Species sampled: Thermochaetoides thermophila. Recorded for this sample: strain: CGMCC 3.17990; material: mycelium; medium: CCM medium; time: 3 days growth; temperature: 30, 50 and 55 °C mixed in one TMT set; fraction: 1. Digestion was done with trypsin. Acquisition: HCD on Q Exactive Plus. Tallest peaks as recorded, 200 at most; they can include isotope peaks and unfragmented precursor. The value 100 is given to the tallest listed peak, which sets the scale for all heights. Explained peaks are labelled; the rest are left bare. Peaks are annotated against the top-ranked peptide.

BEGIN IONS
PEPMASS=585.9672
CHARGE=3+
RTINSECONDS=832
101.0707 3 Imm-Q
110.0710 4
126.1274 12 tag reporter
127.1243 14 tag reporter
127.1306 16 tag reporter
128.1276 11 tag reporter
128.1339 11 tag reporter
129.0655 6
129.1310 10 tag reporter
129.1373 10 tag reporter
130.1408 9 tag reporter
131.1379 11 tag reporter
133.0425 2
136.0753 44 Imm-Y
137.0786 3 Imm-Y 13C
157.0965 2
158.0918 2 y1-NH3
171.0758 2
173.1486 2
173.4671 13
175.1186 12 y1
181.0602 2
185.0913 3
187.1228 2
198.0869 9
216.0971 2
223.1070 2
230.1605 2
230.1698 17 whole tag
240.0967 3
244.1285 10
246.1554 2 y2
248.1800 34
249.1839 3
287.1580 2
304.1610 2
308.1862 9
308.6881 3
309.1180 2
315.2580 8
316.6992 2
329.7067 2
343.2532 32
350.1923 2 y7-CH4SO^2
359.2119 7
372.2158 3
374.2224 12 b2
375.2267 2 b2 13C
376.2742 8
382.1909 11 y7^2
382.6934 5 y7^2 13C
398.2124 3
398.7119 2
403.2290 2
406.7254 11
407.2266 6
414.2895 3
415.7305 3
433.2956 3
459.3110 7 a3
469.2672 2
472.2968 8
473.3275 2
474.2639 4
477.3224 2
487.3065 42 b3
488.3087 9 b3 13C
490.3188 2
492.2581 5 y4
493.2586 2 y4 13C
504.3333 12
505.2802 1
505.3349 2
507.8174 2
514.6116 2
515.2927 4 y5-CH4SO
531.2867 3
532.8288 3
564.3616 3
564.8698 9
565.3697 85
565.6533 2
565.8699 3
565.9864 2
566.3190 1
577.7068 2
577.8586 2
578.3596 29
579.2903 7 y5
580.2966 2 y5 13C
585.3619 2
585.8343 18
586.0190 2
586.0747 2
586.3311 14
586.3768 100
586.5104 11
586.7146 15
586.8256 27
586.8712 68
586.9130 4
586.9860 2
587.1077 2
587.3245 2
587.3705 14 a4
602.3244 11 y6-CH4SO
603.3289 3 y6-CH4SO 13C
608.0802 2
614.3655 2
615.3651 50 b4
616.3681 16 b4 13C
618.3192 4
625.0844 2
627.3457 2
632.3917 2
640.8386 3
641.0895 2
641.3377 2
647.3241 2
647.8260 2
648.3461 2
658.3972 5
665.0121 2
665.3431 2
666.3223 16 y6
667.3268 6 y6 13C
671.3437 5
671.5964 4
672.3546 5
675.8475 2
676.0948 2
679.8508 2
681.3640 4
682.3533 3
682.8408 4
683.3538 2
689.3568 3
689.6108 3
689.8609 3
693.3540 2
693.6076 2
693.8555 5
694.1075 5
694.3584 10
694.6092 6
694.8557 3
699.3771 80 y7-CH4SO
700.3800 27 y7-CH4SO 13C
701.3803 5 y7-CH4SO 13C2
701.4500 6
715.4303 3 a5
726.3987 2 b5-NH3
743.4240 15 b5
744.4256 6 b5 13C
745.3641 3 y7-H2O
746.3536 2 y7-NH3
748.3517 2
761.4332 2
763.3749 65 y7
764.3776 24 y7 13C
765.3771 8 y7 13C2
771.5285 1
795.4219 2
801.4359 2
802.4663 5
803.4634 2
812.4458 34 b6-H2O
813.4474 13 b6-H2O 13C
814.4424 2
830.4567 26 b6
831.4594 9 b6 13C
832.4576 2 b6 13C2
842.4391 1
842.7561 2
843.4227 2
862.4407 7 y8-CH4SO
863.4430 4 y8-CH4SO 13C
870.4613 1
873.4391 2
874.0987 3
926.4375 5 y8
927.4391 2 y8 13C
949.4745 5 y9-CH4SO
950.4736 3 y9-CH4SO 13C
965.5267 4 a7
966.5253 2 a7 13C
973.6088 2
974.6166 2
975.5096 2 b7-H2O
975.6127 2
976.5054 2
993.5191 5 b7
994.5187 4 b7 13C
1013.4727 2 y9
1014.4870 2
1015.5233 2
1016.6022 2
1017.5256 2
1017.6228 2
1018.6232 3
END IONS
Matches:
* (+229.16)-GSLQQSYPSSVM(+15.99)AR (0.99)
Molecular formula: C71[13C]4H123N20[15N]O25S | Monoisotopic mass: 1754.8824 Da | Precursor error: -1.5 ppm | Matched intensity: 49% | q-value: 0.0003 | Taxon: Chaetomium thermophilum | Neutral mass: 1754.880 Da | Stretches of unproven order: G1-S2, V11-M12